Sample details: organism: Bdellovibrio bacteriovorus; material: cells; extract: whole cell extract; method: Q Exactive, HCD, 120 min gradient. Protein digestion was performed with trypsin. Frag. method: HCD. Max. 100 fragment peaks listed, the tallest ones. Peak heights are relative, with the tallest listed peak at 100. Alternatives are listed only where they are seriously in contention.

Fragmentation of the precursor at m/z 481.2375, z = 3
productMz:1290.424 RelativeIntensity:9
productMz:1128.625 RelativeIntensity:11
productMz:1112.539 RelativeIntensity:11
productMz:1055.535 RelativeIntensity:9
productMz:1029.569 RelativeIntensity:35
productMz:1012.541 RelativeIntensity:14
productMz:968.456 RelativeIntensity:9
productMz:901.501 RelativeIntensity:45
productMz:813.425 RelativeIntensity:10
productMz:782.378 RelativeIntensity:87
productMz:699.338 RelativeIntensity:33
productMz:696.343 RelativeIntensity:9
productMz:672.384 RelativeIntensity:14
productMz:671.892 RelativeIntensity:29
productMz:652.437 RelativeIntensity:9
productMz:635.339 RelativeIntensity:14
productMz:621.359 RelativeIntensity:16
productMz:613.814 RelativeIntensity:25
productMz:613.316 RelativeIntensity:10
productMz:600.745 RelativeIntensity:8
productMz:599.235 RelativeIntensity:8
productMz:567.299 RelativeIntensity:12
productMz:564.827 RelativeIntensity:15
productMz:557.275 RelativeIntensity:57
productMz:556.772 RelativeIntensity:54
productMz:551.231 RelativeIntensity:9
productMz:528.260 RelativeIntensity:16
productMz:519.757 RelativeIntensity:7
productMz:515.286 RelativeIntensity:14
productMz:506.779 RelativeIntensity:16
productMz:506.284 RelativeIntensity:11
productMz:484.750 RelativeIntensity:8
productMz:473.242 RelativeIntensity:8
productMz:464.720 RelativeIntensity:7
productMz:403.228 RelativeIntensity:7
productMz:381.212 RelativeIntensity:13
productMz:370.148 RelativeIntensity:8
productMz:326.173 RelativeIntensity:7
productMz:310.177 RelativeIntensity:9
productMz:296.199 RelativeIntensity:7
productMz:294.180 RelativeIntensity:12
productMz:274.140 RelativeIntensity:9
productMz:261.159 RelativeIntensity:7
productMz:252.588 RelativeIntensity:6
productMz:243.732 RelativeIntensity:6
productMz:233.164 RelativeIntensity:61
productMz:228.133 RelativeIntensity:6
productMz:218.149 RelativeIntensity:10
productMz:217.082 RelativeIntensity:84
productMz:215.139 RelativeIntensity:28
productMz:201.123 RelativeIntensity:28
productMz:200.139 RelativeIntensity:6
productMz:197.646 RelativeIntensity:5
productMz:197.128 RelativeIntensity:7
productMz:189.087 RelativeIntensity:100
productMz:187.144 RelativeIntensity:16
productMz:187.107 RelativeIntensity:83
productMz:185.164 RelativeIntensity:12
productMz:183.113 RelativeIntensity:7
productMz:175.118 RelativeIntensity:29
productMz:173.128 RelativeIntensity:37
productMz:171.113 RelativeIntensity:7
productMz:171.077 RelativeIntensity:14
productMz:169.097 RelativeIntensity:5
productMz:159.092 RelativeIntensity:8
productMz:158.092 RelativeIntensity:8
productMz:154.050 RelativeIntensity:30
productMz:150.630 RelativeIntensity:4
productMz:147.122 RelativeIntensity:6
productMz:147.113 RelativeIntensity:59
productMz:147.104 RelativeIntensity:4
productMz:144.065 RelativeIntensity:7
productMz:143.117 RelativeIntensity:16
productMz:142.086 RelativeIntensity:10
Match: SELGSK[+58.0055]SQWSFK, probability 75%; else another sequence or form, probability 25%
Peak identities:
147.113 y1
294.180 y2
381.212 y3
567.299 y4
782.378 y6
484.750 y7++
1055.535 y8
528.260 y8++
1112.539 y9
556.772 y9++
613.316 y10++
217.082 b2
519.757 y8-NH3++
189.087 a2
159.092 imm(W)
557.275 y9++ isotope